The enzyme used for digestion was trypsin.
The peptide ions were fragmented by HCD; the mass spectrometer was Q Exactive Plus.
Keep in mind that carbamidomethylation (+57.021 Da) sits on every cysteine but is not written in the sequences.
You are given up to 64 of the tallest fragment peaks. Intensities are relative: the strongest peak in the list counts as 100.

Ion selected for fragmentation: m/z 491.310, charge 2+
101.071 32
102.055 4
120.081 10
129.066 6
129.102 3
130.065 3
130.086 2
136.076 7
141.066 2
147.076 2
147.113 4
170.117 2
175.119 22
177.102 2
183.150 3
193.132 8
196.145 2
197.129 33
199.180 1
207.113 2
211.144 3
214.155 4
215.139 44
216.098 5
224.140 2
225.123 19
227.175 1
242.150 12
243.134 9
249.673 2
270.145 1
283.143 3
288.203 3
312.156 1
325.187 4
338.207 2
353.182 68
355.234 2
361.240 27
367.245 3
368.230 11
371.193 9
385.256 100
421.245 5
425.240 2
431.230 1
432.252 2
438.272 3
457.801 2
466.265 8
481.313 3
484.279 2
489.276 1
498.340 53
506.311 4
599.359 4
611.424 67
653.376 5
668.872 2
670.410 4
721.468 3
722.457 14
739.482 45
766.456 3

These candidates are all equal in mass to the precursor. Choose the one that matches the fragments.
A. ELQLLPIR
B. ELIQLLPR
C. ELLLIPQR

It's A: ELQLLPIR. Matches among the b and y ions: 10 for A, 7 for B and 3 for C.

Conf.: confident, 99%
Fragment annotation:
  101.071 imm. Q
  102.055 a1
  175.119 y1
  183.150 int(LP-CO)
  199.180 int(LL-CO)
  211.144 int(LP)
  214.155 int(LQ-CO)
  215.139 a2
  225.123 b2-H2O
  227.175 int(LL)
  242.150 int(LQ)
  243.134 b2
  249.673 y4++
  288.203 y2
  353.182 b3-H2O
  355.234 int(LQL)
  367.245 y3-H2O
  368.230 y3-NH3
  371.193 b3
  385.256 y3
  466.265 b4-H2O
  481.313 y4-NH3
  484.279 b4
  498.340 y4
  611.424 y5
  722.457 y6-NH3
  739.482 y6